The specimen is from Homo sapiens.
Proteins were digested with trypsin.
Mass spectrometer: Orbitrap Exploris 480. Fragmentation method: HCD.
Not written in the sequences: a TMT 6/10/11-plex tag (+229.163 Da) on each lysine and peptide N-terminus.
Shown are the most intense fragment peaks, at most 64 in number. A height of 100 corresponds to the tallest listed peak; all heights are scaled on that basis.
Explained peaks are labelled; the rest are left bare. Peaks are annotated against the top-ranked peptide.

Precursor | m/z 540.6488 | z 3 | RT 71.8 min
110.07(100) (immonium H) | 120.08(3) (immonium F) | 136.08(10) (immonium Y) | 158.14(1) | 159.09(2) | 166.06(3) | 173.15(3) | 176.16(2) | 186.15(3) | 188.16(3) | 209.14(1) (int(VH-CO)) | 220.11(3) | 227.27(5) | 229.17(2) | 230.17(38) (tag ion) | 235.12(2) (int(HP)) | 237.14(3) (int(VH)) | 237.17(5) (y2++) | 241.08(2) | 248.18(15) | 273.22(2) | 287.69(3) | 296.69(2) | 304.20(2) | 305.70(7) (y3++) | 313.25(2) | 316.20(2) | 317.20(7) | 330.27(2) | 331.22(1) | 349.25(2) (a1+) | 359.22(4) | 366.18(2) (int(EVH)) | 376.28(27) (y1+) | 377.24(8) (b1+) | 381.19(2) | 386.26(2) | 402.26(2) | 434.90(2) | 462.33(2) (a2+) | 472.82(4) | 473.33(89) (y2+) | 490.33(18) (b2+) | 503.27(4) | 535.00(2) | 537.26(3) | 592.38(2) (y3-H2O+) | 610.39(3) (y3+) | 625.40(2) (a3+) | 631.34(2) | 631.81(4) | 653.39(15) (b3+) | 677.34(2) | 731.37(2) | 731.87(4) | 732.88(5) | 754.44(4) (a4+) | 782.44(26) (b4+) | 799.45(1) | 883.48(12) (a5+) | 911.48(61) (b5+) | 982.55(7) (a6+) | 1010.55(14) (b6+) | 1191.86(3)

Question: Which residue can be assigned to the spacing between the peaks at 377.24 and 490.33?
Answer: The two peaks differ by 113.09; this matches leucine or isoleucine (L/I), residue mass 113.08.

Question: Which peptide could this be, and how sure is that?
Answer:
#1 FLYEEVHPK (confident)